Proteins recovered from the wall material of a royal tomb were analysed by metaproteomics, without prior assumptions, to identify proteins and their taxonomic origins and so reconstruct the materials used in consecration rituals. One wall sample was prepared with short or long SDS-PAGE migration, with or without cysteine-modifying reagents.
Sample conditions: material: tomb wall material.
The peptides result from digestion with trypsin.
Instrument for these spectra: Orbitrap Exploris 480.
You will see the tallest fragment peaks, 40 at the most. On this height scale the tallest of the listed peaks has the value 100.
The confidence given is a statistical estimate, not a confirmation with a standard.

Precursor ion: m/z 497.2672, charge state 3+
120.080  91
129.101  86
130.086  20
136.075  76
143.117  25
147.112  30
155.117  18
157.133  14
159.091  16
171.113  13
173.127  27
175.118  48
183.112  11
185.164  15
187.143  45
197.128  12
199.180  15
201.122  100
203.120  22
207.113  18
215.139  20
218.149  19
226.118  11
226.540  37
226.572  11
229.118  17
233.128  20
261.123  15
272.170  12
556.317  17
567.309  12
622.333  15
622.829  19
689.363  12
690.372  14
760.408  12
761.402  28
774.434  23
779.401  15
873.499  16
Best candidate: DLQPYVGKEIEAK
Estimated confidence: 50%
Not ruled out: DLQPYVGKELEAK - 50%
Matched peaks, taking the likeliest candidate:
120.080  91 <?>
129.101  86 <y1-H2O>
130.086  20 <y1-NH3>
136.075  76 <Imm-Y>
143.117  25 <?>
147.112  30 <y1>
155.117  18 <?>
157.133  14 <?>
159.091  16 <?>
171.113  13 <?>
173.127  27 <?>
175.118  48 <?>
183.112  11 <?>
185.164  15 <?>
187.143  45 <?>
197.128  12 <?>
199.180  15 <?>
201.122  100 <a2>
203.120  22 <?>
207.113  18 <?>
215.139  20 <?>
218.149  19 <y2>
226.118  11 <?>
226.540  37 <?>
226.572  11 <?>
229.118  17 <b2>
233.128  20 <?>
261.123  15 <?>
272.170  12 <?>
556.317  17 <?>
567.309  12 <y10++>
622.333  15 <y11-H2O++>
622.829  19 <y11-NH3++>
689.363  12 <?>
690.372  14 <?>
760.408  12 <?>
761.402  28 <?>
774.434  23 <y7>
779.401  15 <?>
873.499  16 <y8>